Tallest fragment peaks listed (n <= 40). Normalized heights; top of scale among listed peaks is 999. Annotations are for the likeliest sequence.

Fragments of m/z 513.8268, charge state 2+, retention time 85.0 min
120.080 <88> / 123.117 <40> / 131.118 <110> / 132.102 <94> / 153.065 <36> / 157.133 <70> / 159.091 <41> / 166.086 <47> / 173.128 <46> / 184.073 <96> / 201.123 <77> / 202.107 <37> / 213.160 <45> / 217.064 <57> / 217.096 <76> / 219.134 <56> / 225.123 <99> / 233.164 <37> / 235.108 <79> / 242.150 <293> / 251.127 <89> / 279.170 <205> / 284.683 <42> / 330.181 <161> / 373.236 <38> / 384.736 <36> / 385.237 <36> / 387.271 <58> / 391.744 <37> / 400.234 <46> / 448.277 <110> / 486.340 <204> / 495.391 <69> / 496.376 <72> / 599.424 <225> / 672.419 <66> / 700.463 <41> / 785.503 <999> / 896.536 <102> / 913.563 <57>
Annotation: y1 = 132.102; y3 = 387.271; y4 = 486.340; y5 = 599.424; y6 = 785.503; y7 = 913.563; b2 = 242.150; b7²⁺ = 448.277; y7-NH3 = 896.536; b2-NH3 = 225.123; a3 = 400.234; int IV = 213.160; immonium W = 159.091
Ranked matches:
1. IQWIVVRI (0.99)
Formula: C50H83N13O10
Monoisotopic mass: 1025.6386 Da
Bonds covered: 6 of 7
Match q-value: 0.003
From protein: Solute carrier organic anion transporter family member 4A1 (SLCO4A1, Q96BD0)
Location: 617-624
Species: Homo sapiens
Order not shown by the fragments: V6-R7

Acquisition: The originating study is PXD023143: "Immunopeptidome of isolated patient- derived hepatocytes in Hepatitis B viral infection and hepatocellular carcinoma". The material is from Homo sapiens. The sample: extract: HLA-I bound peptides (immunoprecipitation). Take into account that no protease digestion was applied to these peptides. MS instrument: Orbitrap Fusion Lumos | fragmentation: HCD.